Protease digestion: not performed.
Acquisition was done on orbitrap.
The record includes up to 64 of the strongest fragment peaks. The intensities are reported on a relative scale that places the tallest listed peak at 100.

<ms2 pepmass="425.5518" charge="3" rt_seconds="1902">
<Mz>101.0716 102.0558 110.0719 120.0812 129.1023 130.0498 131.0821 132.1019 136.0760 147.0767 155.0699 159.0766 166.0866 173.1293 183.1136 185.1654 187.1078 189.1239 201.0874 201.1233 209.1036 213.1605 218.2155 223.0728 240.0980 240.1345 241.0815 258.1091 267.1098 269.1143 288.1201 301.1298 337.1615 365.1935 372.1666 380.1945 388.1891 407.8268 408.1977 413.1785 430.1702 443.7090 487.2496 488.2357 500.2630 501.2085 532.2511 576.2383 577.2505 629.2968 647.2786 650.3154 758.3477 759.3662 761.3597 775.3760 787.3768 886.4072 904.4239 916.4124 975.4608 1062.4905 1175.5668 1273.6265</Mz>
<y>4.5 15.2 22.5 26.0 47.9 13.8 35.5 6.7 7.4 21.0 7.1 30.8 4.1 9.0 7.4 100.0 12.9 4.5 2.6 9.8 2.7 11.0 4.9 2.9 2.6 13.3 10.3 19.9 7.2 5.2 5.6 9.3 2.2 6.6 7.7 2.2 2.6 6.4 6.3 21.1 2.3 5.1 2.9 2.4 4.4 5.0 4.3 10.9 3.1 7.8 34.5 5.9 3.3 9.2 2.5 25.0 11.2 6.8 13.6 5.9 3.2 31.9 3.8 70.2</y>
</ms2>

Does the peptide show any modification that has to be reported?
The answer is no.

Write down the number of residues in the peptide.
It has 11 residues.

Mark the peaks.
y1 +Q: 147.0767
y3 +HE: 413.1785
y4 +Y: 576.2383
y5 +A: 647.2786
y6 +K: 775.3760
y6^2: 388.1891
y7 +E: 904.4239
y8 +A: 975.4608
y8^2: 488.2357
y9 +S: 1062.4905
y10 +I: 1175.5668
b2 +VI: 213.1605
b5 +SAE: 500.2630
y1-17: 130.0498
y2-18: 258.1091
y6-17: 758.3477
y7-18: 886.4072
y7-18^2: 443.7090
a2: 185.1654
internal-SA-28: 131.0821
internal-SA: 159.0766
internal-IS-28: 173.1293
internal-IS-18: 183.1136
internal-AE: 201.0874
internal-IS: 201.1233
internal-HE: 267.1098
internal-SAE: 288.1201
internal-YH: 301.1298
internal-AYH: 372.1666
internal-YHE: 430.1702
internal-AYHE: 501.2085
imm Q: 101.0716
imm E: 102.0558
imm H: 110.0719
imm Y: 136.0760

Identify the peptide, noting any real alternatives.
VISAEKAYHEQ - 99%

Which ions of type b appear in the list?
b2 and b5.

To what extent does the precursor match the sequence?
Theoretical m/z 425.5507; mass error +2.6 ppm.

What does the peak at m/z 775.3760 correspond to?
m/z 775.3760 is labelled y6, which refers to the last 6 residues (KAYHEQ), charge 1+.

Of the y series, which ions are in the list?
y1, y3, y4, y5, y6, y7, y8, y9 and y10.